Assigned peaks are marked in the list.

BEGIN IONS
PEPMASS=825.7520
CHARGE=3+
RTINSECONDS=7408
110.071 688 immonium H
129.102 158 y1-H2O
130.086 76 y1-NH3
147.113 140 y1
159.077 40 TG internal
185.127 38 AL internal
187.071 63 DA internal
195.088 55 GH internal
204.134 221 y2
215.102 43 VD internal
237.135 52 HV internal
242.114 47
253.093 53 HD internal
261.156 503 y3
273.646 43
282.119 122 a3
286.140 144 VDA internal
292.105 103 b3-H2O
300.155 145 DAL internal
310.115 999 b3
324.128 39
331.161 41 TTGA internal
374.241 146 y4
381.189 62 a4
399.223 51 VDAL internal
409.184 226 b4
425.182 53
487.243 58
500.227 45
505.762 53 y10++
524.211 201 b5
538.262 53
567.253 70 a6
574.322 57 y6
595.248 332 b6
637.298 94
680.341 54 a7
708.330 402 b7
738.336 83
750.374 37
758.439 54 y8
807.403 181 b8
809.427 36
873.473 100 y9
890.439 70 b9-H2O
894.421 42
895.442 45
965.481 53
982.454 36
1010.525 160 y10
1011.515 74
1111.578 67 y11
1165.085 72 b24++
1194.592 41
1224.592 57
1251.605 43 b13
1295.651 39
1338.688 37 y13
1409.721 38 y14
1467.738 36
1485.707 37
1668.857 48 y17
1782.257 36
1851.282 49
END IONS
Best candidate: DGHVDALVTTGANLTHDAIEAIGGK (confidence 99%)
PTMs: none
Error: -2.4 ppm
Matched intensity: 85%
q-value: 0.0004
Measured neutral mass: 2474.234 Da
Order not fixed by the main ion series: D1-H3, T9-G11, A18-I19, E20-A21

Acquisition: This sample is of Haloferax volcanii origin. The study maps the protein-protein interaction network of archaeal translation initiation factors and RNA polymerase subunits in Haloferax volcanii. N-terminally His6-tagged baits were overproduced in deletion or wild-type strains, affinity isolated under high salt, and co-isolated proteins identified by LC-MS/MS, with DHFR-overproducing and empty-vector strains as negative controls, in three biological replicates. Conditions of this sample: material: cytoplasmic extract, nickel affinity eluate; extract: His6-tag co-affinity isolation, tryptic digest. Proteolysis: trypsin. Which instrument and fragmentation? LTQ Orbitrap Velos and HCD.